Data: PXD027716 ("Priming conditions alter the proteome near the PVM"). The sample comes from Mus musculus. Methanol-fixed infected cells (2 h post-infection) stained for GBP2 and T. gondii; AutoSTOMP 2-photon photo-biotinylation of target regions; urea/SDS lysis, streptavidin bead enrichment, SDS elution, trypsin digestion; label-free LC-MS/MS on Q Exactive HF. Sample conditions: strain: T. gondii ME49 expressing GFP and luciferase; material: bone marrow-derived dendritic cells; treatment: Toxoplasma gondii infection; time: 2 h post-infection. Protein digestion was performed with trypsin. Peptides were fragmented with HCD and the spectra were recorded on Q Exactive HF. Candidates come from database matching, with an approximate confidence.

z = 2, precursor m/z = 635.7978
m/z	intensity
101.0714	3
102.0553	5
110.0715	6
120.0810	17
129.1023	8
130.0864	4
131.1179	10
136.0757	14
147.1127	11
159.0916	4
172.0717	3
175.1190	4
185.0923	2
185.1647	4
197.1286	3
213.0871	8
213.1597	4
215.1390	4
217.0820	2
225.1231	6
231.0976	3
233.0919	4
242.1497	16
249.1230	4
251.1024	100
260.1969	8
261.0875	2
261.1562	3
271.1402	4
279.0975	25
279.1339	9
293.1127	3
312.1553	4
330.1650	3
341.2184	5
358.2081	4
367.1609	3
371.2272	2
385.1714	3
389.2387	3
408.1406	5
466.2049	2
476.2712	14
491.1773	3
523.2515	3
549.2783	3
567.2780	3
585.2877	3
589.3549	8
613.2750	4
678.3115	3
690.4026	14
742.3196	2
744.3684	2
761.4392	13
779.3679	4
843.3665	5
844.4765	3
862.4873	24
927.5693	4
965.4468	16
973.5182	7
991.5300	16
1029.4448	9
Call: LQWTEFSGM[Oxidation]R
Confidence: 90%
Lower-ranked matches: none
Modified residues: oxidation on M9; Formula: C56H83N15O17S; Matched intensity: 20%; Cleavages seen: 6 of 9; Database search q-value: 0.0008; Source protein: Inactive ubiquitin thioesterase OTULINL (Otulinl, Q3TVP5); Protein positions: 205-214; Taxon: Mus musculus; Residues whose order the peaks leave open: L1-Q2, S7-M9
What each peak is:
101.0714	3	immonium Q
102.0553	5	immonium E
110.0715	6	none
120.0810	17	immonium F
129.1023	8	none
130.0864	4	none
131.1179	10	none
136.0757	14	none
147.1127	11	none
159.0916	4	immonium W
172.0717	3	none
175.1190	4	y1
185.0923	2	none
185.1647	4	none
197.1286	3	none
213.0871	8	none
213.1597	4	none
215.1390	4	none
217.0820	2	none
225.1231	6	b2-NH3
231.0976	3	none
233.0919	4	none
242.1497	16	b2
249.1230	4	none
251.1024	100	none
260.1969	8	none
261.0875	2	none
261.1562	3	none
271.1402	4	none
279.0975	25	none
279.1339	9	none
293.1127	3	none
312.1553	4	none
330.1650	3	none
341.2184	5	none
358.2081	4	none
367.1609	3	none
371.2272	2	none
385.1714	3	none
389.2387	3	none
408.1406	5	none
466.2049	2	y4
476.2712	14	none
491.1773	3	none
523.2515	3	none
549.2783	3	y5-CH4SO
567.2780	3	none
585.2877	3	none
589.3549	8	none
613.2750	4	y5
678.3115	3	none
690.4026	14	none
742.3196	2	y6
744.3684	2	none
761.4392	13	none
779.3679	4	y7-CH4SO
843.3665	5	y7
844.4765	3	none
862.4873	24	none
927.5693	4	none
965.4468	16	y8-CH4SO
973.5182	7	none
991.5300	16	none
1029.4448	9	y8
Another precursor seems to contribute: DYETATLSEIK (2+, m/z 635.31): y1 147.1127, y2 260.1969, b2 279.0975, y3 389.2387, b3 408.1406, y4 476.2712, y5 589.3549, y6 690.4026, y7 761.4392, y8 862.4873, y9 991.5300